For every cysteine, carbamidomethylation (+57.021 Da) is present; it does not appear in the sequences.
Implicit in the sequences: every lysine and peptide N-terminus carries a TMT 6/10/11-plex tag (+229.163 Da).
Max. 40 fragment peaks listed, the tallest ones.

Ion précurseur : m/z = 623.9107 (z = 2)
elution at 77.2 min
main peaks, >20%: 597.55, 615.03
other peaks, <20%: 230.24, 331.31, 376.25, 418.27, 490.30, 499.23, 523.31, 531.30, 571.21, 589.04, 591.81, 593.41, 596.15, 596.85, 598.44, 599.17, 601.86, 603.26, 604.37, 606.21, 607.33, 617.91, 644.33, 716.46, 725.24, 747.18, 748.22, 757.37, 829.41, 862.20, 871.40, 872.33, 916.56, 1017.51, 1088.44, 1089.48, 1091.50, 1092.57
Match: TSLILNK
Confidence in the match: very high, 99%
Molecular formula: C51[13C]8H105N11[15N]2O15
Intensity explained: 31%
From protein: E3 ubiquitin-protein ligase MYCBP2 (Mycbp2, Q7TPH6)
Stretches of unproven order: none
Fragment assignments: 376.25 -> y_1 | 490.30 -> y_2 | 603.26 -> y_3 | 716.46 -> y_4 | 829.41 -> y_5 | 916.56 -> y_6 | 418.27 -> b_2 | 531.30 -> b_3 | 644.33 -> b_4 | 757.37 -> b_5 | 871.40 -> b_6 | 615.03 -> p-H2O 2+ | 604.37 -> y_3 isotope

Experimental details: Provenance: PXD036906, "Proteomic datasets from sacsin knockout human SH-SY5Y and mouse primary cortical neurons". The sample material stems from Mus musculus. Digestion enzyme: trypsin. Fragmentation = CID. Fragment masses are of low resolution, good to about 0.5 m/z.